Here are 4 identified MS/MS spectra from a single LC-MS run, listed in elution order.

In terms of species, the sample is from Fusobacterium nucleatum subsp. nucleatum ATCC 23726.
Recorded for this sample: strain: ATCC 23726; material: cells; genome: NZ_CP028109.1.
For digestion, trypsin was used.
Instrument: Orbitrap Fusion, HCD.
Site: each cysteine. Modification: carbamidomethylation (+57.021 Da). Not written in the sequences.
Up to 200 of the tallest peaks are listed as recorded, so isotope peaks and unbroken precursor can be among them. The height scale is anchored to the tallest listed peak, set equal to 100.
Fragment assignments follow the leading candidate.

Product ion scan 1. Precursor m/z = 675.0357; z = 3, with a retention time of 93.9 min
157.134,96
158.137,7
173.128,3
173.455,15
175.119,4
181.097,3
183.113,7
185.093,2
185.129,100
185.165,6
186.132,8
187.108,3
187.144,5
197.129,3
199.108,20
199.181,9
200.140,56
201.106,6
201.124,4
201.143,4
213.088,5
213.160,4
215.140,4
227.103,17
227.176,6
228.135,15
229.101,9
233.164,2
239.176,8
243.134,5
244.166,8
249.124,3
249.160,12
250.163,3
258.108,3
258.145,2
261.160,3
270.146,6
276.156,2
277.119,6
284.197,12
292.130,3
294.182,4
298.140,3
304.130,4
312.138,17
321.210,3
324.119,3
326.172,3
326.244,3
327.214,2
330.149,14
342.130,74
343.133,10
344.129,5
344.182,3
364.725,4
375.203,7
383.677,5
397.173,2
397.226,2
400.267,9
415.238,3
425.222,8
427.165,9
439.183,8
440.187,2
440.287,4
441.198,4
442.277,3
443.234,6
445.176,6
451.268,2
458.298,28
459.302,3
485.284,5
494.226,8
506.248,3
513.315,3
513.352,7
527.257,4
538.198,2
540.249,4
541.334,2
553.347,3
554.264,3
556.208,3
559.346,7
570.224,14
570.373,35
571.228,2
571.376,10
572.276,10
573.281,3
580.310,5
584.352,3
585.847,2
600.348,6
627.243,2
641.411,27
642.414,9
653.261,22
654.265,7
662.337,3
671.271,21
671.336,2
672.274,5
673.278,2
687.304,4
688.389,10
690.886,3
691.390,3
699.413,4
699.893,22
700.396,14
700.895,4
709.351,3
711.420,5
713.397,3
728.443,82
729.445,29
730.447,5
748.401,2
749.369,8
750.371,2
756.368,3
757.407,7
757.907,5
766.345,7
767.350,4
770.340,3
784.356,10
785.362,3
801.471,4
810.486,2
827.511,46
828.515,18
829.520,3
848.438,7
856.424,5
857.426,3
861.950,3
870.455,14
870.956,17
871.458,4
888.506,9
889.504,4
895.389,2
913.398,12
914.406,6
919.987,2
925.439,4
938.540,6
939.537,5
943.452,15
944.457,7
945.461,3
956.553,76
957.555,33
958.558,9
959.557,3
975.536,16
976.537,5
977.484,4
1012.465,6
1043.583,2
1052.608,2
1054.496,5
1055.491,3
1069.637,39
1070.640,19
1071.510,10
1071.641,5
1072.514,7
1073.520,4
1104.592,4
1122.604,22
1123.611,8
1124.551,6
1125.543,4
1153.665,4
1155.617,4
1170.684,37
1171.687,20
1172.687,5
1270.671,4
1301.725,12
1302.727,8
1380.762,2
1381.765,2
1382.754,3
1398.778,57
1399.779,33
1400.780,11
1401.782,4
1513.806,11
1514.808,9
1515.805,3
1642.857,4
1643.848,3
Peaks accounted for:
157.134	a2
158.137	a2 iso1
185.093	DP-CO internal
185.129	b2
185.165	LV-CO internal
186.132	b2 iso1
187.108	VS internal
187.144	TI-CO internal
197.129	VP internal
199.108	PE-CO internal
201.106	PM-CO internal
213.088	DP internal
213.160	LV internal
215.140	TI internal
227.103	PE internal
229.101	PM internal
243.134	IE internal
244.166	y2
258.145	VSA internal
284.197	b3
312.138	PMT-H2O internal
321.210	y6²⁺
324.119	PED-H2O internal
326.172	VPE internal
327.214	GIR internal
330.149	PMT internal
342.130	PED internal
343.133	PED internal iso1
344.129	DPM internal
344.182	TIE internal
364.725	y7²⁺
400.267	y3
439.183	PEDP internal
440.187	PEDP internal iso1
441.198	VPED internal
443.234	PMTI internal
445.176	DPMT internal
513.352	y4
553.347	y5-NH3
570.224	PEDPM internal
570.373	y5
571.228	PEDPM internal iso1
571.376	y5 iso1
572.276	PMTIE internal
573.281	PMTIE internal iso1
585.847	y11²⁺
641.411	y6
642.414	y6 iso1
671.271	PEDPMT internal
672.274	PEDPMT internal iso1
673.278	PEDPMT internal iso2
690.886	y13-H2O²⁺
691.390	y13-H2O²⁺ iso1
699.893	y13²⁺
700.396	y13²⁺ iso1
700.895	y13²⁺ iso2
711.420	y7-NH3
728.443	y7
729.445	y7 iso1
730.447	y7 iso2
748.401	y14-H2O²⁺
757.407	y14²⁺
757.907	y14²⁺ iso1
810.486	y8-NH3
827.511	y8
828.515	y8 iso1
829.520	y8 iso2
861.950	y16-NH3²⁺
870.455	y16²⁺
870.956	y16²⁺ iso1
871.458	y16²⁺ iso2
919.987	y17²⁺
938.540	y9-H2O
939.537	y9-H2O iso1
956.553	y9
957.555	y9 iso1
958.558	y9 iso2
959.557	y9 iso3
1052.608	y10-NH3
1069.637	y10
1070.640	y10 iso1
1071.641	y10 iso2
1153.665	y11-NH3
1170.684	y11
1171.687	y11 iso1
1172.687	y11 iso2
1301.725	y12
1302.727	y12 iso1
1380.762	y13-H2O
1381.765	y13-H2O iso1
1398.778	y13
1399.779	y13 iso1
1400.780	y13 iso2
1401.782	y13 iso3
1513.806	y14
1514.808	y14 iso1
1515.805	y14 iso2
1642.857	y15
1643.848	y15 iso1
Candidates, best first:
* ALVPEDPMTIEVSAGIRPK	99%
Monoisotopic mass: 2022.0820 Da
Bonds covered: 16 of 18
Likely interfering peptide: NIFSSIETPTIK (2+), giving b2 228.135, b3 375.203, y4 458.298, y5 559.346, y6 688.389, y7 801.471, y8 888.506, y9 975.536, y10 1122.604

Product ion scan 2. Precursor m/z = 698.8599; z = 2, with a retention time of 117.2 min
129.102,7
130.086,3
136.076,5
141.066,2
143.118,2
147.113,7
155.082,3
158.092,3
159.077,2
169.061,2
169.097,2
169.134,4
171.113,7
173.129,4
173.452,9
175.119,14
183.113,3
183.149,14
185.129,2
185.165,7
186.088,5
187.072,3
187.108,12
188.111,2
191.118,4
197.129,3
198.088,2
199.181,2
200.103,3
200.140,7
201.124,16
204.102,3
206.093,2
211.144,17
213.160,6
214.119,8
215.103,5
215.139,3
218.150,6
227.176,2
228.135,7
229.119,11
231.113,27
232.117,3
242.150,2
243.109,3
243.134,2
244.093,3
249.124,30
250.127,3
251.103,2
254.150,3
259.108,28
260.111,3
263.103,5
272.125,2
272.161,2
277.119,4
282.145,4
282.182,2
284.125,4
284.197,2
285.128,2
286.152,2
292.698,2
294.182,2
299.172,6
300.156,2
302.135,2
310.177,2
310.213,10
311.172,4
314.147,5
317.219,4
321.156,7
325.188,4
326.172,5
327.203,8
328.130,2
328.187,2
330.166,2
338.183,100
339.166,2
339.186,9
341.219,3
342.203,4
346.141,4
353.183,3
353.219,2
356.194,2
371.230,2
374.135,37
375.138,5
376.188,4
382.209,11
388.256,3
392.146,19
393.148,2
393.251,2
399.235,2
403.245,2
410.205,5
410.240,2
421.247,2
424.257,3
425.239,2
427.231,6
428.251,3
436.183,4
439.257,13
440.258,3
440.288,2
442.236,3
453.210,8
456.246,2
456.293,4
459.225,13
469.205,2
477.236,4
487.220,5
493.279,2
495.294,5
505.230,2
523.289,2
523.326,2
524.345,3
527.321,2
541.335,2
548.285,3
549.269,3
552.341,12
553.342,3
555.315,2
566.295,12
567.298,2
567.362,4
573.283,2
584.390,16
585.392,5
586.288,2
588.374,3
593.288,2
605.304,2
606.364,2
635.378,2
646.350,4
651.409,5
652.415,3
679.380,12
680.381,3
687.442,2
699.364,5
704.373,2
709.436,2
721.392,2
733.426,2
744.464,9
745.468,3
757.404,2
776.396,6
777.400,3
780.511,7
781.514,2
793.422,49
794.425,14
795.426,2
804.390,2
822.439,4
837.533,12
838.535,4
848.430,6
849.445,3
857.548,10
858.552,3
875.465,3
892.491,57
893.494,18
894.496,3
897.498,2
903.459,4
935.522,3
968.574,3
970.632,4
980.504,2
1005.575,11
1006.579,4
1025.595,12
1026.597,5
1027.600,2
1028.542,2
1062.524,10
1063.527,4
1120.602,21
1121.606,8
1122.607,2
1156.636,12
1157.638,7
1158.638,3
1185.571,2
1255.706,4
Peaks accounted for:
136.076	Imm-Y
158.092	y1-NH3
175.119	y1
185.165	IV-CO internal
199.181	II-CO internal
200.140	NI-CO internal
201.124	DI-CO internal
213.160	IV internal
214.119	VN internal
227.176	II internal
228.135	NI internal
229.119	DI internal
249.124	a2
250.127	a2 iso1
259.108	b2-H2O
260.111	b2-H2O iso1
263.103	FD internal
277.119	b2
321.156	y2-NH3
327.203	IVN internal
328.187	DIV internal
338.183	y2
339.186	y2 iso1
341.219	NII internal
342.203	IID internal
374.135	b3-H2O
375.138	b3-H2O iso1
376.188	FDI internal
392.146	b3
393.148	b3 iso1
436.183	y3-NH3
440.288	IVNI internal
453.210	y3
456.246	NIID internal
477.236	a4
487.220	b4-H2O
505.230	b4
548.285	y4-H2O
549.269	y4-NH3
566.295	y4
567.298	y4 iso1
586.288	b5-H2O
679.380	y5
680.381	y5 iso1
776.396	y6-NH3
777.400	y6-NH3 iso1
793.422	y6
794.425	y6 iso1
795.426	y6 iso2
875.465	y7-NH3
892.491	y7
893.494	y7 iso1
894.496	y7 iso2
1005.575	y8
1006.579	y8 iso1
1120.602	y9
1121.606	y9 iso1
1122.607	y9 iso2
Candidates, best first:
* EFDIVNIIDYR	99%
Monoisotopic mass: 1395.7034 Da
Bonds covered: 9 of 10

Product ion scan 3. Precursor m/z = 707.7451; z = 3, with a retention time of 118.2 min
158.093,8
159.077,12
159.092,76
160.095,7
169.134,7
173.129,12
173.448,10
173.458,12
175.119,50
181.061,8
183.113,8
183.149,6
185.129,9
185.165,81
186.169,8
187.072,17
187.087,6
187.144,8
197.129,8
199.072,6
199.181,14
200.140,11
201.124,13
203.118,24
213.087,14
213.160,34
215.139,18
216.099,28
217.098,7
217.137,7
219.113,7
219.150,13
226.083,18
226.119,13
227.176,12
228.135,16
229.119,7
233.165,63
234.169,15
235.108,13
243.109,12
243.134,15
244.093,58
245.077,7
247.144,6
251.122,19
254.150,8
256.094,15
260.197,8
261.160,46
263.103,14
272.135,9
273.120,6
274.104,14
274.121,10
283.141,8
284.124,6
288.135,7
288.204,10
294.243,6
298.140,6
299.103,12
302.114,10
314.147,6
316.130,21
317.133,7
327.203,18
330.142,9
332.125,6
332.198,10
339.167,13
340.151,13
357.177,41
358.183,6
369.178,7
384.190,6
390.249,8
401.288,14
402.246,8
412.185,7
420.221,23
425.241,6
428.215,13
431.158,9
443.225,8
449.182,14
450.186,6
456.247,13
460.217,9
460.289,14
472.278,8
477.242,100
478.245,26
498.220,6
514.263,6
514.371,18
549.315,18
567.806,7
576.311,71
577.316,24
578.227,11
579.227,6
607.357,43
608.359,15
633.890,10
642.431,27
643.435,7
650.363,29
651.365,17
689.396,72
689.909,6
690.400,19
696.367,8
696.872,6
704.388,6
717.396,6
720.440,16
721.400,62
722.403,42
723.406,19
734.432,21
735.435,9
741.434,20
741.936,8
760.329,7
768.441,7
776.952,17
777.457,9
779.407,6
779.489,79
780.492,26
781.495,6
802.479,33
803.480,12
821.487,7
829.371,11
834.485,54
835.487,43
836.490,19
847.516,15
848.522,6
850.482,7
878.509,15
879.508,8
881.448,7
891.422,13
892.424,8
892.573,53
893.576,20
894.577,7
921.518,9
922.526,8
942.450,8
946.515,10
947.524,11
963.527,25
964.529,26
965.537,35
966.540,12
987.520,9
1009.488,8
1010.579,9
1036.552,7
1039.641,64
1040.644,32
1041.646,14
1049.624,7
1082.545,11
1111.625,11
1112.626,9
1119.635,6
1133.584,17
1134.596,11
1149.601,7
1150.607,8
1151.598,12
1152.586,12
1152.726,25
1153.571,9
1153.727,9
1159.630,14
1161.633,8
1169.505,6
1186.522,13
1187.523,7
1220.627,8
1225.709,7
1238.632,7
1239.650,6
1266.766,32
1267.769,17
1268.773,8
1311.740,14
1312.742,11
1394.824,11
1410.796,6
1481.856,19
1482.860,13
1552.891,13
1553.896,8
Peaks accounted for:
158.093	y1-NH3
175.119	y1
185.165	a2
186.169	a2 iso1
213.160	b2
288.204	y2
327.203	b3
330.142	SQN internal
339.167	INE-H2O internal
357.177	INE internal
358.183	INE internal iso1
390.249	y6²⁺
401.288	y3
428.215	NELA internal
443.225	SQNL internal
456.247	b4
514.371	y4
633.890	y10²⁺
642.431	y5
643.435	y5 iso1
741.434	y12²⁺
741.936	y12²⁺ iso1
768.441	y13-NH3²⁺
776.952	y13²⁺
777.457	y13²⁺ iso1
779.489	y6
780.492	y6 iso1
781.495	y6 iso2
892.573	y7
893.576	y7 iso1
894.577	y7 iso2
946.515	y16-NH3²⁺
965.537	b17-NH3²⁺
1039.641	y8
1040.644	y8 iso1
1041.646	y8 iso2
1152.726	y9
1153.727	y9 iso1
1266.766	y10
1267.769	y10 iso1
1268.773	y10 iso2
1394.824	y11
1481.856	y12
1482.860	y12 iso1
1552.891	y13
1553.896	y13 iso1
Candidates, best first:
* VINELASQNLFIHQLLIR	99%
Monoisotopic mass: 2120.2106 Da
Bonds covered: 16 of 17

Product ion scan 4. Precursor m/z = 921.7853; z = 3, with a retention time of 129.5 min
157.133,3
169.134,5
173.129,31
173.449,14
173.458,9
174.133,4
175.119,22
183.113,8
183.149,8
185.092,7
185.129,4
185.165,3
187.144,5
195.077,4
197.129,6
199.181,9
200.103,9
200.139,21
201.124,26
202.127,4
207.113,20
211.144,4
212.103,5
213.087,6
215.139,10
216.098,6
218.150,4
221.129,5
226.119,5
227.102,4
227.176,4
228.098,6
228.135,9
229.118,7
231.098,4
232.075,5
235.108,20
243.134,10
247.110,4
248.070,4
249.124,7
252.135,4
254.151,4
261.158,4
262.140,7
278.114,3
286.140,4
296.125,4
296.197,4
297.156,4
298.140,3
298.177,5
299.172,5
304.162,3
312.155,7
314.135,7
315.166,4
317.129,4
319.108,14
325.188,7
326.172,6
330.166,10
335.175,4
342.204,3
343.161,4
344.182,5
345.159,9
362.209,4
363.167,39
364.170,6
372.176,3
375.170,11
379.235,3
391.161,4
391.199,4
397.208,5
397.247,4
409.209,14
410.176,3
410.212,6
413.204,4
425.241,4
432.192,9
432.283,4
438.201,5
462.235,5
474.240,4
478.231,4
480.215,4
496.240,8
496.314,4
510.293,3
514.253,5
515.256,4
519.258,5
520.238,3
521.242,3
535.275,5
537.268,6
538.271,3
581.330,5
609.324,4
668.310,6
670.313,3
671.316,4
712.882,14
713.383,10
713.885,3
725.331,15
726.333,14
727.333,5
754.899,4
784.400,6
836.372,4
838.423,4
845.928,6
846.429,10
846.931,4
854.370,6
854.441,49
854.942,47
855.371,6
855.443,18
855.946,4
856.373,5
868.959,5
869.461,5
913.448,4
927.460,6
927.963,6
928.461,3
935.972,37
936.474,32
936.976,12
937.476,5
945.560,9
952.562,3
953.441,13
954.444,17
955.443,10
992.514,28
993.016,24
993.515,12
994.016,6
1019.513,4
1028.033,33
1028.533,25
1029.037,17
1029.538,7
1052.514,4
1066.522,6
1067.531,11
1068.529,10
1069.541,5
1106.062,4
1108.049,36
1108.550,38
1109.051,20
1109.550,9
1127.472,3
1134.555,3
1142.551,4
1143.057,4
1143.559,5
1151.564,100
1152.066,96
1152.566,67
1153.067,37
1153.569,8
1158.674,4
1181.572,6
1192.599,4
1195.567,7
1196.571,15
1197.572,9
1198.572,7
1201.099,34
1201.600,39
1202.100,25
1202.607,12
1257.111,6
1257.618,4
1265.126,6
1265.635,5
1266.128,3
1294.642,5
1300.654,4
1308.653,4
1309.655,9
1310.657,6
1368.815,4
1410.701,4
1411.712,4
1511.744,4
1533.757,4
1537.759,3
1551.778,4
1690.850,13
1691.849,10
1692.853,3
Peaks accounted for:
157.133	AL-CO internal
175.119	y1
185.129	AL internal
199.181	LI-CO internal
200.103	AQ internal
200.139	QV-CO internal
207.113	a2
215.139	EL-CO internal
227.176	LI internal
228.135	QV internal
232.075	CA internal
235.108	b2
243.134	EL internal
248.070	SC internal
261.158	LF internal
297.156	QVS-H2O internal
299.172	AQV internal
304.162	y2
315.166	QVS internal
319.108	SCA internal
335.175	a3
345.159	b3-H2O
363.167	b3
364.170	b3 iso1
397.208	PGEL internal
432.192	SCAL internal
462.235	b4
510.293	PGELI internal
535.275	y8²⁺
671.316	y5
712.882	y11²⁺
713.383	y11²⁺ iso1
713.885	y11²⁺ iso2
784.400	y6
845.928	y14-NH3²⁺
846.429	y14-NH3²⁺ iso1
846.931	y14-NH3²⁺ iso2
854.441	y14²⁺
854.942	y14²⁺ iso1
855.443	y14²⁺ iso2
855.946	y14²⁺ iso3
913.448	y7
927.460	y15-NH3²⁺
927.963	y15-NH3²⁺ iso1
928.461	y15-NH3²⁺ iso2
935.972	y15²⁺
936.474	y15²⁺ iso1
936.976	y15²⁺ iso2
937.476	y15²⁺ iso3
992.514	y16²⁺
993.016	y16²⁺ iso1
993.515	y16²⁺ iso2
994.016	y16²⁺ iso3
1019.513	y17-NH3²⁺
1028.033	y17²⁺
1028.533	y17²⁺ iso1
1029.037	y17²⁺ iso2
1029.538	y17²⁺ iso3
1052.514	y8-NH3
1108.049	y18²⁺
1108.550	y18²⁺ iso1
1109.051	y18²⁺ iso2
1109.550	y18²⁺ iso3
1142.551	y19-H2O²⁺
1143.057	y19-H2O²⁺ iso1
1143.559	y19-H2O²⁺ iso2
1151.564	y19²⁺
1152.066	y19²⁺ iso1
1152.566	y19²⁺ iso2
1153.067	y19²⁺ iso3
1201.099	y20²⁺
1201.600	y20²⁺ iso1
1202.100	y20²⁺ iso2
1202.607	y20²⁺ iso3
1265.126	y21²⁺
1265.635	y21²⁺ iso1
1266.128	y21²⁺ iso2
1294.642	y10-NH3
1300.654	y22²⁺
1690.850	y14-NH3
1691.849	y14-NH3 iso1
1692.853	y14-NH3 iso2
Candidates, best first:
* YAQVSCALYPGELIERELFGYER	99%
Monoisotopic mass: 2762.3374 Da
Bonds covered: 16 of 22